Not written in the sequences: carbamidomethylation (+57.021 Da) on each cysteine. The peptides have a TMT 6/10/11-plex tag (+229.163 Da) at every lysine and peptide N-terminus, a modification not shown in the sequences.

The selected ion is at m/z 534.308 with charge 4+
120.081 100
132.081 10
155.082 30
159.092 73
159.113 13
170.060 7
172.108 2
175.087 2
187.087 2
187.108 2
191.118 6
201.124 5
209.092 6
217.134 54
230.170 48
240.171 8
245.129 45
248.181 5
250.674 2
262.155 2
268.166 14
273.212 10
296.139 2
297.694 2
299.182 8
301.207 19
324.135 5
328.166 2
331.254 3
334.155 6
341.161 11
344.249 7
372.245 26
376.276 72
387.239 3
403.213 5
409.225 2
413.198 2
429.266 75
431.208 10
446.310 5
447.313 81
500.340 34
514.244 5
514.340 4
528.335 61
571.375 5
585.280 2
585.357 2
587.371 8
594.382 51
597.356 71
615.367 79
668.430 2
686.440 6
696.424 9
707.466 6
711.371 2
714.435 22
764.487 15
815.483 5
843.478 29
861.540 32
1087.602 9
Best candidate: AAGVSVEPFWPGLFAK (confidence 0.99)
Modifications: only the fixed ones
Molecular formula: C98[13C]8H158N20[15N]2O24
Share of listed intensity explained: 91%
Cleavages seen: 14 of 15
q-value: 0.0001
Protein's organism: Mus musculus
Measured neutral mass: 2133.203 Da
Peaks accounted for: y(1) +K (376.276) | y(2) +A (447.313) | y(3) +F (594.382) | y(3) 2+ (297.694) | y(4) +L (707.466) | y(5) +G (764.487) | y(6) +P (861.540) | b(1) +A (301.207) | b(2) +A (372.245) | b(3) +G (429.266) | b(4) +V (528.335) | b(5) +S (615.367) | b(6) +V (714.435) | b(7) +E (843.478) | b(9) +PF (1087.602) | b(5)-H2O (597.356) | b(6)-H2O (696.424) | a(1) (273.212) | a(2) (344.249) | a(4) (500.340) | a(5) (587.371) | a(6) (686.440) | a(7) (815.483) | int PG (155.082) | int VS-CO (159.113) | int VS (187.108) | int PF-CO (217.134) | int PF (245.129) | int PGL (268.166) | int FW (334.155) | int WPG (341.161) | int PFW (431.208) | int PFWPG (585.280) | Imm-F (120.081) | Imm-W (159.092) | tag ion (230.170)

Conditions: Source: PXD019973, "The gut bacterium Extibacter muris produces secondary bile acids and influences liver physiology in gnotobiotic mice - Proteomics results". Organism: Mus musculus. Digestion was done with trypsin. The measurements were made on Q Exactive HF.